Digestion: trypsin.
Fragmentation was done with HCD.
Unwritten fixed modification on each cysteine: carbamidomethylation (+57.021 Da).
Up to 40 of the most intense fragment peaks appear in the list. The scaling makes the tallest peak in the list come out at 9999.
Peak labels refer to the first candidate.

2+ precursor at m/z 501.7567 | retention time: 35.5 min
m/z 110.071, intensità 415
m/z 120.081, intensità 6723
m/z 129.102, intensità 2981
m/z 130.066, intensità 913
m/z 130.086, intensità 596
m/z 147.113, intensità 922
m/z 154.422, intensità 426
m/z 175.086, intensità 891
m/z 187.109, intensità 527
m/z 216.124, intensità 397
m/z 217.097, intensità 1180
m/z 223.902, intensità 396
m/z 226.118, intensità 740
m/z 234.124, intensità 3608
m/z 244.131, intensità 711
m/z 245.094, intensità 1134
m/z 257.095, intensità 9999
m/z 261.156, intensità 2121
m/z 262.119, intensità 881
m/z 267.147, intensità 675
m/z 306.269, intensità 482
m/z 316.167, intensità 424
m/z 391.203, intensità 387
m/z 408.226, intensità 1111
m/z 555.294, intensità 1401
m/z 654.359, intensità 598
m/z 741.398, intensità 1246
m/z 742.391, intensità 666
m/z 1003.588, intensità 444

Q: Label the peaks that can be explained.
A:
  120.081 immonium F
  234.124 a2+
  129.102 y1-H2O+
  261.156 y2+
  555.294 y4+
  741.398 y6+
  245.094 b2-NH3+
  408.226 y3+
  147.113 y1+
  262.119 b2+
  244.131 y2-NH3+
  654.359 y5+
  130.086 y1-NH3+
  187.109 internal-SV
  391.203 y3-NH3+

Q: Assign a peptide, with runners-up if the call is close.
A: NFSVFFNK
P(correct): 0.99

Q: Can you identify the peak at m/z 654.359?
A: m/z 654.359 is y5+: the last 5 residues (VFFNK), charge 1+.

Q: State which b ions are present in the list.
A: b2.

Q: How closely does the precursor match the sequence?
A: A theoretical m/z of 501.7558 puts the error at +1.8 ppm.